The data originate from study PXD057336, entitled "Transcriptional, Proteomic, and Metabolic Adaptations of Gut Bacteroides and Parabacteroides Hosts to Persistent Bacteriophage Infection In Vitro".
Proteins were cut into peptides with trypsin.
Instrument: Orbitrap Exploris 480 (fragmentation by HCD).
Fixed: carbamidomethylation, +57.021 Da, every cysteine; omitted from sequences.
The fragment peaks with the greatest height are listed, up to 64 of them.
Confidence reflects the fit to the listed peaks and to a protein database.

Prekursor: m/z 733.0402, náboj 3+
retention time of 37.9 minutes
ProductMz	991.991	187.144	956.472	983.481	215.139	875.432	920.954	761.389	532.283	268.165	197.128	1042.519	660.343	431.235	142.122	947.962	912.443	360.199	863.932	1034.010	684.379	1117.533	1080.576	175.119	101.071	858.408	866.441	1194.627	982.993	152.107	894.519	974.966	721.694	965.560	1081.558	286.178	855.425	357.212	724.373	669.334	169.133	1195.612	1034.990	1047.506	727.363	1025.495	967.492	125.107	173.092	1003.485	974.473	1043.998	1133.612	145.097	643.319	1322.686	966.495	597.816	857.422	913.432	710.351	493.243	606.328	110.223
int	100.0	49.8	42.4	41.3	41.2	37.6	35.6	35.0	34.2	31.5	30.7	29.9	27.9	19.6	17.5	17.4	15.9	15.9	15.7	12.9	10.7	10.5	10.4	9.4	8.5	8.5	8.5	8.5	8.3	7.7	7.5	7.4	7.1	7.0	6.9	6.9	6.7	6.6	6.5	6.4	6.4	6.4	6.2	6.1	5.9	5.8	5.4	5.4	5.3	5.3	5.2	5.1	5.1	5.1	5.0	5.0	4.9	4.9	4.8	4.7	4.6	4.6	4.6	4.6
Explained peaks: 101.071 = imm Q, 145.097 = internal TA-CO, 173.092 = internal TA, 175.119 = y1, 187.144 = a2, 197.128 = b2-H2O, 215.139 = b2, 268.165 = b3-H2O, 286.178 = b3, 357.212 = b4, 360.199 = y3, 431.235 = y4, 493.243 = y9-H2O++, 532.283 = y5, 597.816 = b12++, 643.319 = y6-NH3, 660.343 = y6, 684.379 = b7, 710.351 = b14-NH3++, 727.363 = precursor-NH3+++, 761.389 = y7, 855.425 = y16-NH3++, 857.422 = y8-H2O, 858.408 = y8-NH3, 863.932 = y16++, 875.432 = y8, 894.519 = b9, 912.443 = y17-NH3++, 920.954 = y17++, 947.962 = b19++, 956.472 = y18++, 965.560 = b10, 982.993 = y19-H2O++, 983.481 = y19-NH3++, 991.991 = y19++, 1003.485 = y9, 1034.010 = y20-NH3++, 1042.519 = y20++, 1080.576 = b11, 1117.533 = y10, 1194.627 = b12, 1322.686 = b13
Best hit: LTAANGRPIADNQNTQTAGQR [99%]
Elemental formula: C88H149N33O33
Explained intensity: 85%
Cleavages seen: 18 of 20
Residues whose order the peaks leave open: G6-R7, P8-I9